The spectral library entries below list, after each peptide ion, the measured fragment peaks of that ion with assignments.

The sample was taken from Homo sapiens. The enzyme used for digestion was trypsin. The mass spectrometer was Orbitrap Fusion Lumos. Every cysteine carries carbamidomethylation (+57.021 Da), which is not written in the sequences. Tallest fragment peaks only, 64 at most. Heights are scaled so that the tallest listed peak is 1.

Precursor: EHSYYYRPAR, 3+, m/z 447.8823
102.055 [0.020] [a1]
110.072 [0.150] [Imm-H]
129.103 [0.023]
136.076 [0.119] [Imm-Y]
149.025 [0.026]
149.045 [0.110]
150.045 [0.030]
151.042 [0.037]
166.061 [0.040]
167.056 [0.092]
168.056 [0.035]
169.052 [0.034]
173.129 [0.111]
175.120 [0.090] [y1]
176.083 [0.051]
201.124 [0.028]
204.077 [0.027]
221.104 [0.270]
223.065 [0.026]
223.108 [0.093]
225.042 [0.031]
225.098 [0.019]
227.041 [0.024]
239.115 [0.032] [a2]
249.099 [0.199] [b2-H2O]
250.078 [0.030]
251.105 [0.031]
267.110 [0.105] [b2]
299.140 [0.025]
326.985 [0.029]
331.692 [0.036] [y5²⁺]
335.687 [0.024]
336.131 [0.055] [b3-H2O]
341.018 [0.043]
342.019 [0.053]
343.017 [0.221]
343.210 [0.103] [y3]
344.996 [0.031]
359.030 [0.180]
360.030 [0.256]
361.027 [1.000]
398.866 [0.074]
404.869 [0.189] [y9³⁺]
408.194 [0.019]
413.222 [0.080] [y6²⁺]
416.521 [0.029]
431.087 [0.093]
435.876 [0.206]
441.880 [0.191] [prec-H2O³⁺]
453.188 [0.018]
482.284 [0.031] [y4-NH3]
494.754 [0.181] [y7²⁺]
529.265 [0.046] [y8-H2O²⁺]
533.303 [0.040]
538.271 [0.888] [y8²⁺]
543.264 [0.055]
562.279 [0.029]
571.283 [0.026]
606.803 [0.021] [y9²⁺]
607.301 [0.021] [y9²⁺ 13C]
645.348 [0.076] [y5-NH3]
670.366 [0.034]
741.404 [0.022]
808.411 [0.063] [y6-NH3]
Confidence: 0.99

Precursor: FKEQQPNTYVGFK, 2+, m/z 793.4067
120.081 [0.205] [Imm-F]
129.103 [0.860] [y1-H2O]
130.086 [0.064] [y1-NH3]
147.114 [0.132] [y1]
175.119 [0.119]
178.359 [0.084]
195.113 [0.044]
212.102 [0.051] [internal-PN]
231.150 [0.051]
240.097 [0.071] [internal-EQ-H2O]
240.135 [0.048]
258.109 [0.051] [internal-EQ]
259.143 [0.054] [b2-NH3]
268.128 [0.057]
276.172 [0.312] [b2]
286.141 [0.079]
294.182 [0.095] [y2]
295.141 [0.040] [internal-PNT-H2O]
305.160 [0.046]
313.151 [0.076] [internal-PNT]
351.203 [0.364] [y3]
357.174 [0.045]
368.157 [0.063]
385.173 [0.047]
387.205 [0.127] [b3-H2O]
392.192 [0.105]
405.214 [0.236] [b3]
450.274 [0.189] [y4]
476.216 [0.063] [internal-PNTY]
516.244 [0.068] [b4-NH3]
533.270 [0.104] [b4]
547.289 [0.053]
550.300 [0.057]
575.279 [0.060]
613.335 [0.104] [y5]
627.280 [0.038]
644.308 [0.109] [b5-NH3]
661.333 [0.117] [b5]
662.328 [0.046]
714.388 [0.076] [y6]
719.870 [0.142] [y12²⁺]
758.364 [0.047]
763.385 [0.038]
768.844 [0.047]
775.370 [0.107]
779.364 [0.052]
784.385 [0.056]
784.890 [0.107] [prec-NH3²⁺]
785.379 [0.063]
821.412 [0.087]
828.424 [0.046] [y7]
907.466 [0.075] [y8-H2O]
925.480 [1.000] [y8]
1035.524 [0.066] [y9-H2O]
1036.515 [0.191] [y9-NH3]
1046.517 [0.057]
1053.546 [0.131] [y9]
1103.555 [0.070]
1136.556 [0.055] [b9]
1164.576 [0.121] [y10-NH3]
1181.585 [0.146] [y10]
1275.607 [0.053] [b11-NH3]
1292.634 [0.097] [b11]
1310.638 [0.362] [y11]
Confidence: 0.99